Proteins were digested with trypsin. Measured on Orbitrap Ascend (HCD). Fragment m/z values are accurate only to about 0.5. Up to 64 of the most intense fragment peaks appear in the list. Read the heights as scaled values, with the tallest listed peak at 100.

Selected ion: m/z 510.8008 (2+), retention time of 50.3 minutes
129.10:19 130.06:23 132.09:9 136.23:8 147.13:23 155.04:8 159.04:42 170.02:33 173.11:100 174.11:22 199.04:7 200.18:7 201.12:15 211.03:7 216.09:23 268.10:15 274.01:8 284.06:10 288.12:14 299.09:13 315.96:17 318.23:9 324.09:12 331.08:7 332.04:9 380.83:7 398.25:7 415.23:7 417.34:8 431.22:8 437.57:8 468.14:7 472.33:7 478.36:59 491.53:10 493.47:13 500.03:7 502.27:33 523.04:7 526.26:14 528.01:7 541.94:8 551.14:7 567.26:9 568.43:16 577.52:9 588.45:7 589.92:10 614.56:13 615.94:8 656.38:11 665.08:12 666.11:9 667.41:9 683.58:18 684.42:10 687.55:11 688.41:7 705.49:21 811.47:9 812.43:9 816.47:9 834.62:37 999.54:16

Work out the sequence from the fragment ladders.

Precursor record: m/z 510.8008 | charge 2+ | neutral mass 1019.587 Da.

The y-ion series, read from the C-terminus, with a start of 19.018 (water plus a proton):
y? 155.04: +136.02 = residues left unassigned
y? 268.10: +113.06 = L/I
y? 478.36: +210.26 = tentatively L/I + P, order unknown
y? 577.52: +99.16 = V
y? 705.49: +127.97 = K/Q
y? 834.62: +129.13 = E
Difference between MH+ and the last y ion: 185.97 = W

The steps fix WE(K/Q)V<210.26>L<136.02>, where a mass stands for residues that they leave open. Leu and Ile weigh the same, so both are written L.

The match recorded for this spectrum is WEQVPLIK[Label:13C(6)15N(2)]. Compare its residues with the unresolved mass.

The gap of 210.26 is PL, calculated 210.137.
The gap of 136.02 is K[Label:13C(6)15N(2)], calculated 136.109.
Calculated mass 1019.590 Da; observed 1019.587 Da.

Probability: 99%
Fragment assignments: y1+ (155.04); y2+ (268.10); a2+ (288.12); b2+ (315.96); y4+ (478.36); parent-H2O++ (502.27); b4-NH3+ (526.26); y5+ (577.52); y6+ (705.49); y7-H2O+ (816.47); y7+ (834.62)